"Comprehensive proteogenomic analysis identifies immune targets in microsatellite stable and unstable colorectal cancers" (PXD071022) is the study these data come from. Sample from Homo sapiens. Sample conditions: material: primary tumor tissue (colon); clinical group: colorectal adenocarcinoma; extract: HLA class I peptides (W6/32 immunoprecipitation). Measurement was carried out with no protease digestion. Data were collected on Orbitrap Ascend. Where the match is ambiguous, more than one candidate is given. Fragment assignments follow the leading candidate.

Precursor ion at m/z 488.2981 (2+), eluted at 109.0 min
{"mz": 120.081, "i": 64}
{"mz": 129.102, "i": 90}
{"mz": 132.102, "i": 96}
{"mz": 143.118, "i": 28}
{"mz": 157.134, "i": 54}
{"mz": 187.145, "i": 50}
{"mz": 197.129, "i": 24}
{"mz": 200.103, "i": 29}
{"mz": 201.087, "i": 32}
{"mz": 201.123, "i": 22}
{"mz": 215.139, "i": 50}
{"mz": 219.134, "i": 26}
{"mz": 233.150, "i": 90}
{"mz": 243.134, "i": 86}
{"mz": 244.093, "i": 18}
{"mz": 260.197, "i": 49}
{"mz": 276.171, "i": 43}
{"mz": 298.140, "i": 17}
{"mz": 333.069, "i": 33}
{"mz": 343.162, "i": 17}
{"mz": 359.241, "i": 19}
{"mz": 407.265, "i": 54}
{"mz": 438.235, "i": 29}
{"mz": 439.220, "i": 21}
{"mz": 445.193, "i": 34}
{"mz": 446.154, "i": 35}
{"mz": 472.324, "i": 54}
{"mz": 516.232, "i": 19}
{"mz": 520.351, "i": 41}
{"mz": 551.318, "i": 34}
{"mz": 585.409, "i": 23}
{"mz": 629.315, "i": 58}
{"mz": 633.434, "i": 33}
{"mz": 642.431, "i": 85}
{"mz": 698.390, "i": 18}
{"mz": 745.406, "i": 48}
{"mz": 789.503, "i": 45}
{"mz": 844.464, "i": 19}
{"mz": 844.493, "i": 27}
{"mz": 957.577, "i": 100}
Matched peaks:
| m/z | ion |
|---|---|
| 120.081 | Imm-F |
| 132.102 | y1 |
| 244.093 | b2 |
| 260.197 | y2 |
| 343.162 | b3 |
| 407.265 | y3 |
| 438.235 | b4-H2O |
| 439.220 | b4-NH3 |
| 520.351 | y4 |
| 551.318 | b5-H2O |
| 633.434 | y5 |
| 698.390 | b6-H2O |
| 844.493 | b7 |
Peptide candidates:
* QDVLIFKL - 99%
PTMs: none; Precursor mass error: +1.6 ppm; Matched intensity: 29%; Cleavages seen: 6 of 7; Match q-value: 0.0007; Taxon: Homo sapiens